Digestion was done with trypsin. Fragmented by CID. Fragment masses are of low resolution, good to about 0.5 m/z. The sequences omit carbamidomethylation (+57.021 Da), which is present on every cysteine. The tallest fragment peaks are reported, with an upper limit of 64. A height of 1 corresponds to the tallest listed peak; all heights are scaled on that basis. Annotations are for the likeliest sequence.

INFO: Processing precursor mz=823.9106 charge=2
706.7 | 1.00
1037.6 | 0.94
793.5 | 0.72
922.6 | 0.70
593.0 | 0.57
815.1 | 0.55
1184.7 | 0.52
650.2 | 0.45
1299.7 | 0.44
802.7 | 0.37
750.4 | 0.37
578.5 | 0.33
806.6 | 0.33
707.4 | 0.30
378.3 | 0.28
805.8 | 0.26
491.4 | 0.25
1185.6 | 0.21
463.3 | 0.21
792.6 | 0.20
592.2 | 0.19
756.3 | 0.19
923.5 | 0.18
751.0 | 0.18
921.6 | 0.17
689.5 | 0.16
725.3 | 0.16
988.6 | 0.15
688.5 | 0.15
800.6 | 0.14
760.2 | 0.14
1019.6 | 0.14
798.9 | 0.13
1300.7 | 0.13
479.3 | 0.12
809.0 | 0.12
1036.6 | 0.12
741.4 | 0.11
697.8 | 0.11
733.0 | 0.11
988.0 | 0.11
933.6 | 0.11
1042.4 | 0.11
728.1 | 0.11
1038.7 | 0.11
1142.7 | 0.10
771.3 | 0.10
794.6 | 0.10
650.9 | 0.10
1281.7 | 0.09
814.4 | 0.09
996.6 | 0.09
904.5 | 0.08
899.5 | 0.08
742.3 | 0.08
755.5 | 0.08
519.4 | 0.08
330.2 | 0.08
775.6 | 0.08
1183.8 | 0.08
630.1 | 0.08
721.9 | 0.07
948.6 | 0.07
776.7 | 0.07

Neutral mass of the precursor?
It is 1645.807 Da, since (m/z − 1.00728) × 2 gives that value.

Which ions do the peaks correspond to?
b3-H2O = 330.2 | y3 = 378.3 | b4 = 463.3 | y4 = 491.4 | y9^2+ = 519.4 | y5 = 578.5 | y10^2+ = 593.0 | y11^2+ = 650.2 | y6-H2O = 688.5 | y6-NH3 = 689.5 | b6 = 725.3 | y13^2+ = 750.4 | y7-H2O = 775.6 | y7 = 793.5 | y7 iso1 = 794.6 | parent-H2O^2+ = 815.1 | y8 = 922.6 | y9-H2O = 1019.6 | y9 = 1037.6 | y9 iso1 = 1038.7 | y10 = 1184.7 | y10 iso1 = 1185.6 | y11-H2O = 1281.7 | y11 = 1299.7 | y11 iso1 = 1300.7

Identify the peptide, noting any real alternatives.
FSIDFDESQSIGK[Label:13C(6)15N(2)]R[Label:13C(6)15N(4)] (99%)

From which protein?
Glycine--tRNA ligase (glyQS, A6QHA8), residues 397 to 410.

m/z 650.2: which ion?
At m/z 650.2 the ion is y11^2+, which denotes the last 11 residues (DFDESQSIGKR), charge 2+.

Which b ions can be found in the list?
b4 and b6.

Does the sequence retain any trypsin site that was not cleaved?
None were missed.